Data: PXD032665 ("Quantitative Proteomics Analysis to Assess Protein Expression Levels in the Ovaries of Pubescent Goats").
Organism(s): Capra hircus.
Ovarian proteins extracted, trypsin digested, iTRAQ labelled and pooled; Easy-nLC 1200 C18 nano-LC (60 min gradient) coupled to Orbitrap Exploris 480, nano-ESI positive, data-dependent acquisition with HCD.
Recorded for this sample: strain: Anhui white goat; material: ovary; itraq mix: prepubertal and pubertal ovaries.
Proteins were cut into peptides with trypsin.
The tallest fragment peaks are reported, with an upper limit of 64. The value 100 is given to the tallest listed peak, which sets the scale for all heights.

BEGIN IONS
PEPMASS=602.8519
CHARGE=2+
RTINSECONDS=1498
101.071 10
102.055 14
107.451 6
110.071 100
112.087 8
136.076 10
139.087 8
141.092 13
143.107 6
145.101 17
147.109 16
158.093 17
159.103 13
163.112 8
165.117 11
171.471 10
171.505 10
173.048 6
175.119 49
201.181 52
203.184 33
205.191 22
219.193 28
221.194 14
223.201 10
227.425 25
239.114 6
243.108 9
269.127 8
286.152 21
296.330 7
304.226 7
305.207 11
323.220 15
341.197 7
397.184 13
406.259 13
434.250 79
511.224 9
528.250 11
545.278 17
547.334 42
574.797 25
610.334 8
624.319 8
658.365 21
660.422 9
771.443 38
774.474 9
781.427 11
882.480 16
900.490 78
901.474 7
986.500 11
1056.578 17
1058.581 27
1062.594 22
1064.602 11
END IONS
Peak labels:
y(1) +R	175.119
y(4) +NQQ	545.278
y(5) +I	658.365
y(6) +I	771.443
b(1) +(itraq8)-E	434.250
b(2) +I	547.334
b(3) +I	660.422
b(4) +N	774.474
y(1)-NH3	158.093
y(2)-NH3	286.152
y(4)-NH3	528.250
a(1)	406.259
immonium Q	101.071
immonium E	102.055
immonium R-NH3	112.087
Hits:
1. (itraq8)-EIINQQR - fairly confident, 95%
Mods: an iTRAQ 8-plex tag on the N-terminus
Elemental formula: C44[13C]7H89N16[15N]O16
Theoretical neutral mass: 1203.6878 Da
Bond coverage: 5 of 6